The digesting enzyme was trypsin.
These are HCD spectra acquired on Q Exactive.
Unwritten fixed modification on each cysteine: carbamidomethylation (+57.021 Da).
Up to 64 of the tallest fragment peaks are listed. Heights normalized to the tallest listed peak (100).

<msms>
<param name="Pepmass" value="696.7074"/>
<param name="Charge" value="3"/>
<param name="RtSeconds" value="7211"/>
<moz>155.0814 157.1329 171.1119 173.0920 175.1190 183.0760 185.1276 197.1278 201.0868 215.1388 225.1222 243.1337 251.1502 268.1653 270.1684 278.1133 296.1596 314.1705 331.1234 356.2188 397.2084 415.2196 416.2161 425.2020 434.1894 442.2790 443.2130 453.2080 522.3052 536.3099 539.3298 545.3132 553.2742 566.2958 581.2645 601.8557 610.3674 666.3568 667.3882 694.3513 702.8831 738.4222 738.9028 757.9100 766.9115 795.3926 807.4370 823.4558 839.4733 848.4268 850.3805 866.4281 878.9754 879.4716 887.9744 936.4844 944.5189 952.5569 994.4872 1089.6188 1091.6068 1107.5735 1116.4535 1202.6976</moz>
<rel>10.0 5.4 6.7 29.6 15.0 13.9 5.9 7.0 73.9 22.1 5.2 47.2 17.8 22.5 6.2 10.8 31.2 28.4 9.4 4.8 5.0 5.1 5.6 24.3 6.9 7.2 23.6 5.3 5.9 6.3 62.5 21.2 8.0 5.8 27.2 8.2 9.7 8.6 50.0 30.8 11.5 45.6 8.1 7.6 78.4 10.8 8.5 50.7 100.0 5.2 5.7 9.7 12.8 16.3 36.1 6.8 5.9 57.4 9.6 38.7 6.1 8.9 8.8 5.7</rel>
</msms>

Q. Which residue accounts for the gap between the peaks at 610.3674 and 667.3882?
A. Between the peaks lies a gap of 57.0208, matching glycine (G), for which the residue mass is 57.0215.

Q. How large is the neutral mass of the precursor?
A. Using (m/z − 1.00728) × 3, the mass is 2087.100 Da.

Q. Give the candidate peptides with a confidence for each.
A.
1. EAIELGASDIHLTAGAPPAVR (0.99)

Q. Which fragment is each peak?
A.
157.13,internal AI-CO
171.11,internal LG
173.09,a2
175.12,y1
183.08,b2-H2O
185.13,internal AI
197.13,internal LT-H2O
201.09,b2
215.14,internal LT
225.12,internal IE-H2O
243.13,internal IE
251.15,internal IH
268.17,internal PAV
270.17,y5^2
296.16,b3-H2O
314.17,b3
331.12,internal GASD
356.22,internal IEL
415.22,a4
425.20,b4-H2O
442.28,y4
443.21,b4
453.21,internal SDIH
522.31,y5-NH3
536.31,y11-H2O^2
539.33,y5
545.31,y11^2
601.86,y12^2
610.37,y6
667.39,y7
702.88,y14^2
738.42,y8
757.91,y16-H2O^2
766.91,y16^2
823.46,y17^2
839.47,y9
878.98,y18-H2O^2
879.47,y18-H2O^2 13C
887.97,y18^2
944.52,y19^2
952.56,y10
1089.62,y11
1202.70,y12

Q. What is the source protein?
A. Twitching motility protein PilT (pilT, O66950), residues 21 to 41.

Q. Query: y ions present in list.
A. y1, y4, y5, y6, y7, y8, y9, y10, y11, y12, y14, y16, y17, y18 and y19.